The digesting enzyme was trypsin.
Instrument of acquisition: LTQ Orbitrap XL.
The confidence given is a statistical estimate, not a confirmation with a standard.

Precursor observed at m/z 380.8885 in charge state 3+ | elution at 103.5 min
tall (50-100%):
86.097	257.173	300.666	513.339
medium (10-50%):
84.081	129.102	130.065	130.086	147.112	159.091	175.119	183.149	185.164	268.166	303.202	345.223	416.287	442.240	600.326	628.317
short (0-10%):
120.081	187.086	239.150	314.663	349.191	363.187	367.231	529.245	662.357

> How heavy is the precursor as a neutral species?
From (m/z − 1.00728) × 3 we get 1139.644 Da.

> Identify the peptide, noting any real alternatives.
VREGWPIGVK, firm, 99%

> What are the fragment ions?
147.112,y1
303.202,y3
416.287,y4
513.339,y5
257.173,y5 2+
442.240,b4
628.317,b5
314.663,b5 2+
363.187,b6 2+
129.102,y1-H2O
130.086,y1-NH3
239.150,b2-NH3
600.326,a5
268.166,int PIG
367.231,int PIGV
84.081,Imm-K-NH3
86.097,Imm-L/I
159.091,Imm-W

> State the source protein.
Large ribosomal subunit protein uL5 (rplE, Q88QM3), residues 79 to 88.